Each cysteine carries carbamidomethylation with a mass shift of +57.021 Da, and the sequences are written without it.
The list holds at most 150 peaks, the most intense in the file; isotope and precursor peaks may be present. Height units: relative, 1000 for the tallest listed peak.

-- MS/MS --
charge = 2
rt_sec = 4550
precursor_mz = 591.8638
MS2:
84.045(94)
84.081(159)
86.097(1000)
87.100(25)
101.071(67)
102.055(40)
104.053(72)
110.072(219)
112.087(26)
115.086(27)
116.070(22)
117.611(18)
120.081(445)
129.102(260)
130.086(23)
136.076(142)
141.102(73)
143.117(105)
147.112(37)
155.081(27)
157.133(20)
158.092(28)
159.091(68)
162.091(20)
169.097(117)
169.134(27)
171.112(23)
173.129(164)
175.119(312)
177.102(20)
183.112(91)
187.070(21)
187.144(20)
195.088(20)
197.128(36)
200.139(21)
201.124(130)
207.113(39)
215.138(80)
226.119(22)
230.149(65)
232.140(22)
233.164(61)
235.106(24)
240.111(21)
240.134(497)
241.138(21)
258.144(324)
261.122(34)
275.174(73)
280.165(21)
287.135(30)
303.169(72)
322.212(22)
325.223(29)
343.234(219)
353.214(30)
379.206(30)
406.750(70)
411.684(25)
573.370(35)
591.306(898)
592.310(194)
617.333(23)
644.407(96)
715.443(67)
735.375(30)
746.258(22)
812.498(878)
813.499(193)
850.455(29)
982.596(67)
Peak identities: L/I immonium = 86.097, L/I immonium iso1 = 87.100, R-NH3 immonium = 112.087, internal PA-CO = 141.102, internal GL-CO = 143.117, y(1)-NH3 = 158.092, internal PA = 169.097, internal GL = 171.112, a(2) = 173.129, y(1) = 175.119, b(2)-H2O = 183.112, internal LT-CO = 187.144, internal LT-H2O = 197.128, b(2) = 201.124, internal LT = 215.138, a(3) = 230.149, b(3)-H2O = 240.134, b(3)-H2O iso1 = 241.138, b(3) = 258.144, b(4)-H2O = 353.214, y(8)²⁺ = 406.750, y(5) = 573.370, y(6) = 644.407, y(7) = 715.443, y(8) = 812.498, y(8) iso1 = 813.499, y(10) = 982.596
Candidates:
1. LSGLPAAILTAR, probability 99%
Calculated monoisotopic mass: 1181.7132 Da
Error: -0.1 ppm
Explained intensity: 55%
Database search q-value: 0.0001
Source protein: 3-deoxy-D-manno-octulosonate 8-phosphate phosphatase (kdsC, Q1DDB9)
Protein positions: 72-83
Protein's organism: Myxococcus xanthus
Neutral mass: 1181.713 Da

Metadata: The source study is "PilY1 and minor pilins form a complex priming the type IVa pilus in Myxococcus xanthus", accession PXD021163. Taxon: Myxococcus xanthus DK 1622. Conditions of this sample: strain: DK1622 derivative. Proteins were digested with trypsin. Acquisition was done on Q Exactive.